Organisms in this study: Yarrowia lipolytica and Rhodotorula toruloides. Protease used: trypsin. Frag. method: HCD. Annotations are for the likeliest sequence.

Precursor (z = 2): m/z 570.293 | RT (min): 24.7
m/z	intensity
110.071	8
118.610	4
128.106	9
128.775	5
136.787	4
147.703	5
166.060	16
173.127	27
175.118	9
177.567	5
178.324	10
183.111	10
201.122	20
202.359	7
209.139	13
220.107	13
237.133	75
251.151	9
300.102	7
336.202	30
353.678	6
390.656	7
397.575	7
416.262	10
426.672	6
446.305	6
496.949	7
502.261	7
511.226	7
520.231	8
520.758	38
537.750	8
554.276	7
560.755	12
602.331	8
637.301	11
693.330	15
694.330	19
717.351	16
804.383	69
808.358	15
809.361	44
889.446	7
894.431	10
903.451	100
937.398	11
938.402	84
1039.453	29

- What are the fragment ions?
  175.118 → y1+ +R
416.262 → y3+ +LQ
717.351 → y6+ +N[Deamidated]AD
804.383 → y7+ +S
903.451 → y8+ +V
520.758 → y9++ +H
237.133 → b2+ +VH
336.202 → b3+ +V
209.139 → a2+
110.071 → imm H

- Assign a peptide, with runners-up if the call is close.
  1. VHVSN[Deamidated]ADLQR - very likely

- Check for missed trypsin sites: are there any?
  No missed cleavages.

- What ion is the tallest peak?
  m/z 903.451 is y8+: the last 8 residues (VSNADLQR), charge 1+.

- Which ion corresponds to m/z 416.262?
  Peak m/z 416.262 -> y3+: the last 3 residues (LQR), charge 1+.

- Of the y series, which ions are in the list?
  y1, y3, y6, y7, y8 and y9.